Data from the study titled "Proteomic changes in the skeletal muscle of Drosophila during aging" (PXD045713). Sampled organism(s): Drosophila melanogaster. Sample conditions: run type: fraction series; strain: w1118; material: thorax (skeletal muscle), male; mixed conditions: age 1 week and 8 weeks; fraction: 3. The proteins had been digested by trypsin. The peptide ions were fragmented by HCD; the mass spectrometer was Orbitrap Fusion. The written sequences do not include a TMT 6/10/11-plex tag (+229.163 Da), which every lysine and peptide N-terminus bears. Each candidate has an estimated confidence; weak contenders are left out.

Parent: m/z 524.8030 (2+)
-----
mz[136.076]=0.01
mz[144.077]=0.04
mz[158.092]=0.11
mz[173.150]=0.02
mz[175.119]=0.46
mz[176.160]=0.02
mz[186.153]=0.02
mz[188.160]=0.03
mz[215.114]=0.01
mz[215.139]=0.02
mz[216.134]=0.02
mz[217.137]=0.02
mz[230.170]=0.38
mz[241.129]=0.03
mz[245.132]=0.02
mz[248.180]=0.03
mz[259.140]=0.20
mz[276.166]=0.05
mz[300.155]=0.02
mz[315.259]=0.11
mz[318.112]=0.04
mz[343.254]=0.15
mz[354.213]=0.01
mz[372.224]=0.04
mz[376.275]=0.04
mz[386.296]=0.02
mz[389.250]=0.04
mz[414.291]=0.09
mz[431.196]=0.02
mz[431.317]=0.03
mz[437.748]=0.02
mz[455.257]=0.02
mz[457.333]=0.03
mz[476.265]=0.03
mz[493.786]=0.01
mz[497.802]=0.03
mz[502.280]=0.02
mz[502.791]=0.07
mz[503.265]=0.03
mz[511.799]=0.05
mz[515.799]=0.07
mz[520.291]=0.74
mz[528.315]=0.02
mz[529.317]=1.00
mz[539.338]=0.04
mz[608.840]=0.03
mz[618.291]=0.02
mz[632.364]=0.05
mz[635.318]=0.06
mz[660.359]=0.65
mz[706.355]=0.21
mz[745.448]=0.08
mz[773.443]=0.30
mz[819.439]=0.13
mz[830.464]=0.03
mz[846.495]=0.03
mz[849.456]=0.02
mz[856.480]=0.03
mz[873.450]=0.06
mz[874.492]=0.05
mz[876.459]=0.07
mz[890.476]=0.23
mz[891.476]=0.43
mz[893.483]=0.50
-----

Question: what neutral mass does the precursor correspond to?
(m/z − 1.00728) × 2 = 1047.591 Da.

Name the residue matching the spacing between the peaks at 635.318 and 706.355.
Subtraction gives 71.037, which matches the residue mass of alanine (A) (71.037).

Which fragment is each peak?
175.12 (y1), 276.17 (y2), 389.25 (y3), 520.29 (y4), 635.32 (y5), 706.36 (y6), 343.25 (b1), 414.29 (b2), 529.32 (b3), 660.36 (b4), 773.44 (b5), 874.49 (b6), 158.09 (y1-NH3), 259.14 (y2-NH3), 372.22 (y3-NH3), 502.28 (y4-H2O), 503.27 (y4-NH3), 618.29 (y5-NH3), 856.48 (b6-H2O), 315.26 (a1), 386.30 (a2), 632.36 (a4), 745.45 (a5), 846.50 (a6), 515.80 (p-H2O^2), 215.14 (internal LT), 217.14 (internal ML-CO), 245.13 (internal ML), 318.11 (internal ADM), 431.20 (internal ADML), 230.17 (tag ion)

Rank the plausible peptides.
LADMLTR
Confidence in the match: very strong, 99%
Other possibilities: none close

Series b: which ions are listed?
b1, b2, b3, b4, b5 and b6.

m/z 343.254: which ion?
The identity of the m/z 343.254 peak is b1: the first residue (L), charge 1+.